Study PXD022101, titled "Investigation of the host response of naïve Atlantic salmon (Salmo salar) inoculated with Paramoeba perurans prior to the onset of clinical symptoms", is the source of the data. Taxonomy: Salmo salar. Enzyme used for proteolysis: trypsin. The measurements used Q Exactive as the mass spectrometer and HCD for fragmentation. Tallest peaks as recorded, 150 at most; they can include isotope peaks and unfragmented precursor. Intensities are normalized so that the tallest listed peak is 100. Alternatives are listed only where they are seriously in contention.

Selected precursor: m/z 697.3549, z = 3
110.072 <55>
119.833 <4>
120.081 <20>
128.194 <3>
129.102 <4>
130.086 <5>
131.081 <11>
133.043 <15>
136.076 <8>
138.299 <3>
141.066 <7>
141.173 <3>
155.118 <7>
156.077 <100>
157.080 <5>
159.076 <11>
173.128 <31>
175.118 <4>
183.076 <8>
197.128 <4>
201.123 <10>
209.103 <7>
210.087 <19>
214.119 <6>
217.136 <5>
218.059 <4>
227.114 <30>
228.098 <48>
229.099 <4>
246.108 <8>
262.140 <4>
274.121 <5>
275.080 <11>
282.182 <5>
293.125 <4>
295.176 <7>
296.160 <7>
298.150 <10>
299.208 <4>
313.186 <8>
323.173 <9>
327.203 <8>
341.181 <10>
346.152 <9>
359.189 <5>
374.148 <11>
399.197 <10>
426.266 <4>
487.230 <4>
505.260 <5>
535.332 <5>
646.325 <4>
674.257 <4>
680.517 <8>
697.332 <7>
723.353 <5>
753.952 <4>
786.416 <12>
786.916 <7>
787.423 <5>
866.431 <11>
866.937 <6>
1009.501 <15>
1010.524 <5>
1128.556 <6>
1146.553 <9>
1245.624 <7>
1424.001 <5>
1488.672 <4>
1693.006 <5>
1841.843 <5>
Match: GTSLC(+57.02)GGVIVHPDWVITAAH
ID confidence: 99%
Modified residues: carbamidomethylation on C5
Formula: C93H144N26O27S
Calculated mass: 2089.0415 Da
Error: +0.7 ppm
Intensity explained: 70%
Source protein: Coagulation factor VIIi (f7i, A0ABM3D8P3)
Location: 209-228
Organism: Salmo salar
Measured neutral mass: 2089.043 Da
Order not fixed by the main ion series: G1-T2, G6-I9, P12-I16
Ions assigned: 110.072 = H immonium | 131.081 = a2+ | 133.043 = C(cam) immonium | 141.066 = b2-H2O+ | 156.077 = y1+ | 157.080 = y1+ 13C | 159.076 = b2+ | 173.128 = internal-SL-CO | 201.123 = internal-SL | 209.103 = y2-H2O+ | 214.119 = internal-GGV | 218.059 = internal-C(+57.02)G | 227.114 = y2+ | 228.098 = b3-H2O+ | 229.099 = b3-H2O+ 13C | 246.108 = b3+ | 274.121 = internal-LC(+57.02) | 275.080 = internal-C(+57.02)GG | 298.150 = y3+ | 327.203 = internal-GGVI | 341.181 = b4-H2O+ | 359.189 = b4+ | 374.148 = internal-C(+57.02)GGV | 399.197 = y4+ | 505.260 = y9++ | 786.416 = y15++ | 786.916 = y15++ 13C | 787.423 = y15++ 13C2 | 866.431 = y16++ | 866.937 = y16++ 13C | 1009.501 = y9+ | 1128.556 = y10-H2O+ | 1146.553 = y10+ | 1245.624 = y11+